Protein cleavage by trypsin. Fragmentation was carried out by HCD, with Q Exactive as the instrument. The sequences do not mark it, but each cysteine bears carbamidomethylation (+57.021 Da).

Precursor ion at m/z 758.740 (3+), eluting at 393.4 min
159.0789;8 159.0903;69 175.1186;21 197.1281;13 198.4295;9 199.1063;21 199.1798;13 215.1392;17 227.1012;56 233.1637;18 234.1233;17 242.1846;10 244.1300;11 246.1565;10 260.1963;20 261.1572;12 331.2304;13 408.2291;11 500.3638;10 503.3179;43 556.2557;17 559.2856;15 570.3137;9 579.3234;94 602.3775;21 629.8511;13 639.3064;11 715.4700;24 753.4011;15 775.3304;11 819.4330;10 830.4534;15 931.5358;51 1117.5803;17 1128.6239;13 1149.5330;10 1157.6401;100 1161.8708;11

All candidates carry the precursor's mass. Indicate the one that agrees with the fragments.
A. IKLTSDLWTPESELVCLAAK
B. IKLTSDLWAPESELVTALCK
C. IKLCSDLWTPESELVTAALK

Best fit: C

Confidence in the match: secure
Fragment annotation:
y2: 260.1963
y3: 331.2304
y5: 503.3179
y6: 602.3775
y7: 715.4700
y9: 931.5358
y11: 1157.6401
y11(2+): 579.3234
y12(2+): 629.8511
b2: 242.1846
b7: 830.4534
b9: 1117.5803
b9(2+): 559.2856
y11-18(2+): 570.3137
internal-TP: 199.1063
internal-PE: 227.1012
internal-TAA: 244.1300
Imm-W: 159.0903